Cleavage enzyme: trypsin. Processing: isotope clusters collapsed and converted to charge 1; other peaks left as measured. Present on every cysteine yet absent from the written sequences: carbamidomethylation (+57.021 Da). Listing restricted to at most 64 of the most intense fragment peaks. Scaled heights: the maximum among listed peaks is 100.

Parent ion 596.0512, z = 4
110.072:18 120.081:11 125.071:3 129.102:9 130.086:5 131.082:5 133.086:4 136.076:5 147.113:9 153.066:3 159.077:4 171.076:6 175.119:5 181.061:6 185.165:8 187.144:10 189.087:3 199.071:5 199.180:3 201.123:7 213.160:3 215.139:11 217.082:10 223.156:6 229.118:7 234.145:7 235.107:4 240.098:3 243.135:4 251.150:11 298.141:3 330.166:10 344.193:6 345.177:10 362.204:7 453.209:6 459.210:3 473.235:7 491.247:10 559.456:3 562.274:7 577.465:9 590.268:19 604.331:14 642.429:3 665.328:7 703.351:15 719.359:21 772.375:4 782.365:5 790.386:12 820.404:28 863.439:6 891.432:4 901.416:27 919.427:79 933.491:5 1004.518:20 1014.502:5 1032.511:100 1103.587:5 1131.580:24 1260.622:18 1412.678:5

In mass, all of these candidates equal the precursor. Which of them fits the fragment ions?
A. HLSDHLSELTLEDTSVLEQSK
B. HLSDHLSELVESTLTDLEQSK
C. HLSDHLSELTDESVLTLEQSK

B, that is, HLSDHLSELVESTLTDLEQSK. Matches (b and y ions) = 12 for A, 17 for B and 13 for C.

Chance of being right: 0.99
Matched peaks: 147.113: y1; 234.145: y2; 362.204: y3; 491.247: y4; 604.331: y5; 719.359: y6; 820.404: y7; 933.491: y8; 251.150: b2; 453.209: b4; 590.268: b5; 703.351: b6; 790.386: b7; 919.427: b8; 1032.511: b9; 1131.580: b10; 1260.622: b11; 129.102: y1-H2O; 130.086: y1-NH3; 344.193: y3-H2O; 345.177: y3-NH3; 473.235: y4-H2O; 772.375: b7-H2O; 901.416: b8-H2O; 1014.502: b9-H2O; 665.328: b12-H2O++; 223.156: a2; 562.274: a5; 891.432: a8; 1004.518: a9; 1103.587: a10; 171.076: int ST-H2O; 185.165: int LV-CO; 187.144: int TL-CO; 189.087: int ST; 199.071: int SE-H2O; 201.123: int LS; 213.160: int LV; 215.139: int TL; 217.082: int SE; 229.118: int VE; 243.135: int EL; 330.166: int LSE; 459.210: int TDLE; 110.072: imm. H